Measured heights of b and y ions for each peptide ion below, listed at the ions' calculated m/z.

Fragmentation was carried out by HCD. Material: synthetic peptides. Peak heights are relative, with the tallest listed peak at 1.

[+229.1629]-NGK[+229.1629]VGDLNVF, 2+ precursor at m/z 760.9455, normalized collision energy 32
<166.086, 0.01> y1
<265.155, 0.01> y2
<344.213, 0.03> b1
<401.235, 0.01> b2
<457.795, 0.02> b5²⁺
<515.308, 0.71> b6²⁺
<571.850, 0.12> b7²⁺
<628.872, 1.00> b8²⁺
<678.406, 0.43> b9²⁺
<758.492, 0.02> b3
<857.561, 0.01> b4
<1029.609, 0.05> b6
<1142.693, 0.02> b7
<1177.678, 0.03> y9
<1256.736, 0.03> b8

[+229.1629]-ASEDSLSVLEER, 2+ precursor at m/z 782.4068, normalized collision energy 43
<175.119, 1.00> y1
<301.207, 0.39> b1
<304.162, 0.81> y2
<388.239, 0.16> b2
<433.204, 0.07> y3
<517.282, 0.14> b3
<546.288, 0.08> y4
<632.309, 0.53> b4
<645.357, 0.04> y5
<719.341, 0.38> b5
<732.389, 0.05> y6
<832.425, 0.15> b6
<845.473, 0.03> y7
<919.457, 0.22> b7
<932.505, 0.23> y8
<1018.525, 0.04> b8
<1047.532, 0.03> y9
<1131.609, 0.01> b9
<1263.606, 0.03> y11
<1389.695, 0.03> b11

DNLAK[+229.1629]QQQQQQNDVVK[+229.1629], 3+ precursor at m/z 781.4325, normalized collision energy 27
<230.077, 0.31> b2
<343.161, 0.26> b3
<376.276, 0.81> y1
<414.198, 0.08> b4
<450.261, 0.05> b6²⁺
<466.274, 0.06> y6²⁺
<475.344, 1.00> y2
<514.290, 0.10> b7²⁺
<530.303, 0.09> y7²⁺
<574.413, 0.51> y3
<578.320, 0.20> b8²⁺
<594.333, 0.09> y8²⁺
<642.349, 0.29> b9²⁺
<658.362, 0.07> y9²⁺
<689.440, 0.48> y4
<706.378, 0.30> b10²⁺
<770.407, 0.47> b11²⁺
<771.456, 0.46> b5
<786.421, 0.08> y11²⁺
<803.482, 0.75> y5
<827.429, 0.07> b12²⁺
<884.942, 0.07> b13²⁺
<899.515, 0.31> b6
<931.541, 0.35> y6
<934.477, 0.07> b14²⁺
<965.050, 0.11> y12²⁺
<1000.568, 0.12> y13²⁺
<1027.573, 0.24> b7
<1059.600, 0.19> y7
<1155.632, 0.22> b8
<1187.658, 0.07> y8
<1283.691, 0.13> b9
<1315.717, 0.03> y9

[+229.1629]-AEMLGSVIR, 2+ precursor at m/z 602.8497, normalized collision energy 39
<175.119, 1.00> y1
<288.203, 0.08> y2
<301.207, 0.25> b1
<387.271, 0.03> y3
<430.250, 0.36> b2
<474.303, 0.03> y4
<531.325, 0.14> y5
<561.290, 0.40> b3
<644.409, 0.12> y6
<674.374, 0.21> b4
<731.396, 0.29> b5
<775.449, 0.25> y7
<818.428, 0.65> b6
<904.492, 0.19> y8
<917.496, 0.31> b7
<1030.580, 0.17> b8

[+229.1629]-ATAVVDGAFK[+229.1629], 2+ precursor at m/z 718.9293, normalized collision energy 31
<301.207, 0.21> b1
<376.276, 0.21> y1
<402.255, 0.14> b2
<473.292, 0.27> b3
<523.344, 0.09> y2
<572.361, 0.54> b4
<594.381, 0.06> y3
<651.403, 1.00> y4
<671.429, 0.43> b5
<766.430, 0.58> y5
<786.456, 0.76> b6
<843.477, 0.04> b7
<865.498, 0.37> y6
<914.514, 0.06> b8
<964.567, 0.13> y7
<1035.604, 0.11> y8
<1061.583, 0.08> b9
<1136.651, 0.16> y9

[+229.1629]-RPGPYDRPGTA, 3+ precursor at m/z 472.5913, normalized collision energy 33
<191.103, 0.13> y2
<193.639, 0.13> b1²⁺
<270.676, 0.13> b3²⁺
<345.177, 0.13> y4
<386.271, 0.07> b1
<400.734, 0.07> b5²⁺
<438.714, 0.27> y8²⁺
<458.248, 1.00> b6²⁺
<501.278, 0.29> y5
<536.298, 0.11> b7²⁺
<616.305, 0.33> y6
<779.368, 0.24> y7
<876.421, 0.13> y8
<933.442, 0.04> y9
<1030.495, 0.04> y10

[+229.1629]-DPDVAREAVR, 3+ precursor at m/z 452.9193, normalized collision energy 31
<175.119, 0.21> y1
<274.187, 0.01> y2
<345.197, 0.38> b1
<351.206, 0.02> y6²⁺
<400.741, 1.00> y7²⁺
<442.250, 0.06> b2
<458.254, 0.01> y8²⁺
<474.267, 0.09> y4
<506.780, 0.82> y9²⁺
<542.285, 0.12> b8²⁺
<557.277, 0.57> b3
<591.819, 0.15> b9²⁺
<630.368, 0.04> y5
<656.345, 0.08> b4
<727.382, 0.02> b5